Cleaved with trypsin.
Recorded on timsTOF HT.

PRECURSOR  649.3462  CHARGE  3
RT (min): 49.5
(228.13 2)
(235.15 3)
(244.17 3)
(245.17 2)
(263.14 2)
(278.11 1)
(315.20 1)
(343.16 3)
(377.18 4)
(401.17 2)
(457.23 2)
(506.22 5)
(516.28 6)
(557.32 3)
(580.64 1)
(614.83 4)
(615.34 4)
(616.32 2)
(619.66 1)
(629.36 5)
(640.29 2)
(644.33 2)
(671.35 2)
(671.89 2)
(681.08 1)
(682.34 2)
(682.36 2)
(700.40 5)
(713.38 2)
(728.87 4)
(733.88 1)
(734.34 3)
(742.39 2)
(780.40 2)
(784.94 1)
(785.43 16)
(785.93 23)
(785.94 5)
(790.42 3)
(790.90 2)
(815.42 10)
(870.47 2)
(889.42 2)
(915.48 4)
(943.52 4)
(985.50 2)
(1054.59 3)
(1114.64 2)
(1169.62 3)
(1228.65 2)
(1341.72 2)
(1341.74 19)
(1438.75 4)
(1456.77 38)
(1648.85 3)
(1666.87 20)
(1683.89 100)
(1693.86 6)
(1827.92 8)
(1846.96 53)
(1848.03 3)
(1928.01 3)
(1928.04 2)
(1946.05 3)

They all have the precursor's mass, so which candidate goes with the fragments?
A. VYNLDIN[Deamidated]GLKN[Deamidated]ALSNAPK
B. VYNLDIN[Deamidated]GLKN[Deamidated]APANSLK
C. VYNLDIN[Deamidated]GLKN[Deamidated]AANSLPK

Candidate A. b and y ions matched: 17 for A, 14 for B and 15 for C.

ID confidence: 99%
Interpreted peaks:
228.13,internal NL
235.15,a2
244.17,y2
263.14,b2
315.20,y3
343.16,internal NLD
377.18,b3
401.17,internal DIN[Deamidated]G
457.23,internal LDIN[Deamidated]
506.22,internal YNLD
516.28,y5
557.32,y11 2+
614.83,y12 2+
615.34,y12 2+ isotope
616.32,y17 3+
629.36,y6
700.40,y7
785.43,y15 2+
785.93,y15 2+ isotope
815.42,y8
943.52,y9
985.50,b9-H2O
1228.65,y12
1341.74,y13
1438.75,y14-H2O
1456.77,y14
1666.87,y16-NH3
1683.89,y16
1846.96,y17